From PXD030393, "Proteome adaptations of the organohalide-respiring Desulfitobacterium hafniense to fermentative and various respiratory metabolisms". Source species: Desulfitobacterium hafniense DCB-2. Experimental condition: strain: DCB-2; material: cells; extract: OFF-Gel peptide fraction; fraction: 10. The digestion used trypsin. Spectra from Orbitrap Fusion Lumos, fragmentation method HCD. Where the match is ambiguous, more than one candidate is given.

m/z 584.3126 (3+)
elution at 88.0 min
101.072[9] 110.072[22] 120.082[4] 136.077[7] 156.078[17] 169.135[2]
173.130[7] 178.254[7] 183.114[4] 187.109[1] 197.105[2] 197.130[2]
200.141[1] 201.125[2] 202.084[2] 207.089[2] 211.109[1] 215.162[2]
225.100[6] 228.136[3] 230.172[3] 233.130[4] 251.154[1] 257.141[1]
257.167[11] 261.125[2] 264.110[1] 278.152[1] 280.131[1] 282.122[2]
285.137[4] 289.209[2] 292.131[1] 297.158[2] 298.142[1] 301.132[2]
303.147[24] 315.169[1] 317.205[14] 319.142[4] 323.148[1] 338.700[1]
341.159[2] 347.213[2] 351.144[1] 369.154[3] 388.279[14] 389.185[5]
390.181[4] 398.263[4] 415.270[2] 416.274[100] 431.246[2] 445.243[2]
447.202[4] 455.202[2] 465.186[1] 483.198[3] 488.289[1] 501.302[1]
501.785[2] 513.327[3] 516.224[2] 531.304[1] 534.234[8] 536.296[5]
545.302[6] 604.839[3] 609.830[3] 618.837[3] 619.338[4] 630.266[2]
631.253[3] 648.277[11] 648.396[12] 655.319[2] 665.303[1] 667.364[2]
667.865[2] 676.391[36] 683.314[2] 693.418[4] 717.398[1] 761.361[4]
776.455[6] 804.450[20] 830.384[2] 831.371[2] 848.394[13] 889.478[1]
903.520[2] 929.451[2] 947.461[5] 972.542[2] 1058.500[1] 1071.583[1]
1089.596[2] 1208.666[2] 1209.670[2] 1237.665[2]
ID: [TMT6plex]-RDPYGAISFPVYH
How sure: 90%
Molecular formula: C80[13C]4H120N19[15N]O21; Matched intensity: 18%; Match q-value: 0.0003; Measured neutral mass: 1749.916 Da; Specificity: one end was not made by the enzyme
Marked peaks:
110.072 → Imm-H
120.082 → Imm-F
136.077 → Imm-Y
156.078 → y1+
230.172 → whole tag
251.154 → b2++
301.132 → y2-H2O+
319.142 → y2+
445.243 → b6++
501.302 → b2+
501.785 → b7++
536.296 → b8-H2O++
545.302 → b8++
609.830 → b9-H2O++
618.837 → b9++
619.338 → b9++ isotope
667.364 → b10++
667.865 → b10++ isotope
889.478 → b6+
1071.583 → b8-H2O+
1089.596 → b8+